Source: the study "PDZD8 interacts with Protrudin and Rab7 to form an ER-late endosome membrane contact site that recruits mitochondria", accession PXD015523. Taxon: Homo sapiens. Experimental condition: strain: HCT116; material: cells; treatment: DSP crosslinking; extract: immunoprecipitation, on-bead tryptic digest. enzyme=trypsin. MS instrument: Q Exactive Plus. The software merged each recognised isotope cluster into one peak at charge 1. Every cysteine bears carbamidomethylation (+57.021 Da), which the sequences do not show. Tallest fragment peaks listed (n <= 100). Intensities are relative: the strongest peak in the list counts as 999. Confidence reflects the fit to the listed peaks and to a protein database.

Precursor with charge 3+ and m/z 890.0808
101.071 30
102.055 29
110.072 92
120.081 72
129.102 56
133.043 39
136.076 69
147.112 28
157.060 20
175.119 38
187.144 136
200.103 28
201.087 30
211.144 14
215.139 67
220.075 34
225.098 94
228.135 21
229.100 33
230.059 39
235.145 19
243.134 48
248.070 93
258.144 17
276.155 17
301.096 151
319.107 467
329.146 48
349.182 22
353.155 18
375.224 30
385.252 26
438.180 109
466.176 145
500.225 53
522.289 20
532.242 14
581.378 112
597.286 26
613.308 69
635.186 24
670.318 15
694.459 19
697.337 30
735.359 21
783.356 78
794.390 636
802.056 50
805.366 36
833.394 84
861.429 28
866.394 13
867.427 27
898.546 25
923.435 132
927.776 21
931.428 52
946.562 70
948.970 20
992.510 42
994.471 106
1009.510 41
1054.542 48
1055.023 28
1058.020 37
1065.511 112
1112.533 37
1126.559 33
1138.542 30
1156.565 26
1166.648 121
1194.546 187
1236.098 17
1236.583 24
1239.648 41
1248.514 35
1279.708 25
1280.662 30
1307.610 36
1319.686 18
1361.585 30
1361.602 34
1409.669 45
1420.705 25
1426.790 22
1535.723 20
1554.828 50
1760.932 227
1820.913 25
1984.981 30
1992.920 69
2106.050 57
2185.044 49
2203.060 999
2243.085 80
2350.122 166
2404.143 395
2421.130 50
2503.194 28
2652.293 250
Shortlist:
- CSAFPLEQEADLIEAAEPGGPHSSR	0.99
Modifications: only the fixed ones; Chemical formula: C113H174N32O41S; Theoretical neutral mass: 2667.2235 Da; Cleavages seen: 16 of 24; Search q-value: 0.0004; Taxon: Homo sapiens
Peak labels:
m/z 2203.060: y21
m/z 794.390: y8
m/z 319.107: b3
m/z 2404.143: y23-NH3
m/z 1194.546: y12
m/z 2350.122: y22
m/z 301.096: b3-H2O
m/z 466.176: b4
m/z 923.435: y9
m/z 1065.511: y11
m/z 438.180: a4
m/z 994.471: y10
m/z 225.098: int HS
m/z 248.070: b2
m/z 110.072: immonium H
m/z 120.081: immonium F
m/z 1992.920: y19
m/z 215.139: int LE-CO
m/z 2185.044: y21-H2O
m/z 329.146: int QEA
m/z 243.134: int LE
m/z 133.043: a1
m/z 230.059: b2-H2O
m/z 175.119: y1
m/z 805.366: b7
m/z 1248.514: b11
m/z 1361.602: b12
m/z 220.075: a2
m/z 101.071: immonium Q
m/z 697.337: y7
m/z 201.087: int EA
m/z 102.055: immonium E
m/z 597.286: int PLEQE
m/z 1420.705: y14
m/z 349.182: y3
m/z 1535.723: y15
m/z 211.144: int PL